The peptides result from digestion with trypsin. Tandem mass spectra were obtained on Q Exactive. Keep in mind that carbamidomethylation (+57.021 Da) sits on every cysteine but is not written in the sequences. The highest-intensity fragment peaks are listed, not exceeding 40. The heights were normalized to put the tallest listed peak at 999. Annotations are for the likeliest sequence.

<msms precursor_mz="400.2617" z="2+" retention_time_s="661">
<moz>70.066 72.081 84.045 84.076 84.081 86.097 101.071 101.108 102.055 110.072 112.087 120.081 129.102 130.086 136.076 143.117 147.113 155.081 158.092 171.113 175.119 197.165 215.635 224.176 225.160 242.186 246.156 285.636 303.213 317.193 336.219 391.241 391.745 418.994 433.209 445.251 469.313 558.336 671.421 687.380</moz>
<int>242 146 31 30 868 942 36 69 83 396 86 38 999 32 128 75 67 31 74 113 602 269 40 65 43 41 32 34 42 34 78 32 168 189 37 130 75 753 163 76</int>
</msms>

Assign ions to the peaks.
84.045 Q-NH3 immonium
84.081 K-NH3 immonium
86.097 L/I immonium
101.071 Q immonium
101.108 a1
112.087 R-NH3 immonium
158.092 y1-NH3
175.119 y1
224.176 b2-H2O
225.160 b2-NH3
242.186 b2
246.156 y2
317.193 y3
391.745 prec-NH3++
445.251 y4
558.336 y5
671.421 y6

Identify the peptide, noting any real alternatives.
#1 KILQAAR 0.99

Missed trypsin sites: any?
1 left uncut: after K1.

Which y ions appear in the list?
y1, y2, y3, y4, y5 and y6.

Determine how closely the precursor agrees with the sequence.
We calculate m/z 400.2611, so the error is +1.6 ppm.